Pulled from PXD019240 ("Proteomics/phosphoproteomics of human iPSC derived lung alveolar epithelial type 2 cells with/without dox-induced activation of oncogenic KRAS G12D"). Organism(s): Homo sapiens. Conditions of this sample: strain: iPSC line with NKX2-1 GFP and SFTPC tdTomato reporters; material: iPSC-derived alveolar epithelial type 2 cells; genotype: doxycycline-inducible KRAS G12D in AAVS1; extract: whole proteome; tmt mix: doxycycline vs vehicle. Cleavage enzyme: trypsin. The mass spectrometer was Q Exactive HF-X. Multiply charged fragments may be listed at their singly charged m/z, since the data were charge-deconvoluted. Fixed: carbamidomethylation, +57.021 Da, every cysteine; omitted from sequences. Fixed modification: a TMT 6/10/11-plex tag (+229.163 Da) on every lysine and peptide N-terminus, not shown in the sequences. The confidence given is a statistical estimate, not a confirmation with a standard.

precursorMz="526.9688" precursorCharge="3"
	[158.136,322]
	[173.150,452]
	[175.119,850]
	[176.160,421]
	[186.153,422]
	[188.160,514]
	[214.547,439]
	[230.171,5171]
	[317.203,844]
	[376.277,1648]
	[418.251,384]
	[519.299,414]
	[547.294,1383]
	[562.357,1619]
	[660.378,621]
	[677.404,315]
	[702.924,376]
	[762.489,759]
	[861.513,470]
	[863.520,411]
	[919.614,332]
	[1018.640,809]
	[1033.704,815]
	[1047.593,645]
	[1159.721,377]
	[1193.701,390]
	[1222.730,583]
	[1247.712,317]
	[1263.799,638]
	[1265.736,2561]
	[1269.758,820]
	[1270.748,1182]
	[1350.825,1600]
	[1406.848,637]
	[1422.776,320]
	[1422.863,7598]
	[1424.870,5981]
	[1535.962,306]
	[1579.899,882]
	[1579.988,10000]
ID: DKLITEMDR
Assignment confidence: possible
Close rivals: none found
Observed mass: 1577.885 Da
Matched peaks:
	[158.136,322] (unassigned)
	[173.150,452] (unassigned)
	[175.119,850] (y1+)
	[176.160,421] (unassigned)
	[186.153,422] (unassigned)
	[188.160,514] (unassigned)
	[214.547,439] (unassigned)
	[230.171,5171] (cleaved tag)
	[317.203,844] (a1+)
	[376.277,1648] (unassigned)
	[418.251,384] (unassigned)
	[519.299,414] (unassigned)
	[547.294,1383] (unassigned)
	[562.357,1619] (unassigned)
	[660.378,621] (unassigned)
	[677.404,315] (unassigned)
	[702.924,376] (unassigned)
	[762.489,759] (unassigned)
	[861.513,470] (unassigned)
	[863.520,411] (unassigned)
	[919.614,332] (unassigned)
	[1018.640,809] (unassigned)
	[1033.704,815] (unassigned)
	[1047.593,645] (unassigned)
	[1159.721,377] (unassigned)
	[1193.701,390] (unassigned)
	[1222.730,583] (unassigned)
	[1247.712,317] (unassigned)
	[1263.799,638] (unassigned)
	[1265.736,2561] (unassigned)
	[1269.758,820] (unassigned)
	[1270.748,1182] (unassigned)
	[1350.825,1600] (unassigned)
	[1406.848,637] (unassigned)
	[1422.776,320] (unassigned)
	[1422.863,7598] (unassigned)
	[1424.870,5981] (unassigned)
	[1535.962,306] (unassigned)
	[1579.899,882] (unassigned)
	[1579.988,10000] (unassigned)